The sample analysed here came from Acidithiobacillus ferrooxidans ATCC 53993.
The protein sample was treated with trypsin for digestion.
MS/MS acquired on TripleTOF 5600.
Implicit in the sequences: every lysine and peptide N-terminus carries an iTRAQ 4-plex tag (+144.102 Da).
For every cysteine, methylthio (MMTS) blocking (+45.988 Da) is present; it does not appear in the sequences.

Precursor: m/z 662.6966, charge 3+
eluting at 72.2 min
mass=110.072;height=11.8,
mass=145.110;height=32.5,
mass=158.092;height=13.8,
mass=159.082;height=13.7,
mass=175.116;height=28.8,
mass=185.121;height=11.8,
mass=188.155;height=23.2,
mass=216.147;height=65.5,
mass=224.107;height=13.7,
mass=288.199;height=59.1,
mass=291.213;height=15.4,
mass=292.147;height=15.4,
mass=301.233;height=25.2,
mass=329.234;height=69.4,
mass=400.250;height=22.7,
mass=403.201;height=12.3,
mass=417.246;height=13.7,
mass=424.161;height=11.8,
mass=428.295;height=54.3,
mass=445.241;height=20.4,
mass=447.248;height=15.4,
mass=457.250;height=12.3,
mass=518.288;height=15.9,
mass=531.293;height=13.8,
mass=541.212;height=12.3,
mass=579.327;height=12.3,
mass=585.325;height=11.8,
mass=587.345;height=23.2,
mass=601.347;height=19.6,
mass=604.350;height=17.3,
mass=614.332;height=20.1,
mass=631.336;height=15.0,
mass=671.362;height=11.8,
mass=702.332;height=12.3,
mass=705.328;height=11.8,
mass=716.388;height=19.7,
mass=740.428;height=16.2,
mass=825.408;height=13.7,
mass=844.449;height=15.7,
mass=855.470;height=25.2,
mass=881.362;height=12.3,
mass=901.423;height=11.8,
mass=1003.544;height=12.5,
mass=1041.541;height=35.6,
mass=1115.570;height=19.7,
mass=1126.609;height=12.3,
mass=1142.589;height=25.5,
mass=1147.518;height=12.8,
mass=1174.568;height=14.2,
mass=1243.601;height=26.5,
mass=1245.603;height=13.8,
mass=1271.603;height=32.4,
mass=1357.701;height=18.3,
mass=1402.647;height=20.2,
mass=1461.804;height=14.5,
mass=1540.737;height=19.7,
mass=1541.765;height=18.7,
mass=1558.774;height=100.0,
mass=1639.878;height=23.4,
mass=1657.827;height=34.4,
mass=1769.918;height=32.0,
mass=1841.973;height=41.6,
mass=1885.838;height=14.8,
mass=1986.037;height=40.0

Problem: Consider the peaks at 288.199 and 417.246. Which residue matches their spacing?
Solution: Gap: 129.047 | Match: glutamate (E) | Residue mass: 129.043

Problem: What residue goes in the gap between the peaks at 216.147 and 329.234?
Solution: Difference 113.087, in line with leucine or isoleucine (L/I) (residue mass 113.084).

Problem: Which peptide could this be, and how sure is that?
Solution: AIVPSGASTGEREAVELR (high, 99%)

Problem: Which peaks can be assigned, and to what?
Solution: 158.092 = y1-17, 175.116 = y1, 188.155 = a1, 216.147 = b1, 288.199 = y2, 301.233 = a2, 329.234 = b2, 417.246 = y3, 428.295 = b3, 587.345 = y5, 716.388 = y6, 740.428 = b7, 855.470 = y7-17, 1041.541 = y9-17, 1142.589 = y10-17, 1540.737 = y15-18, 1541.765 = y15-17, 1558.774 = y15, 1657.827 = y16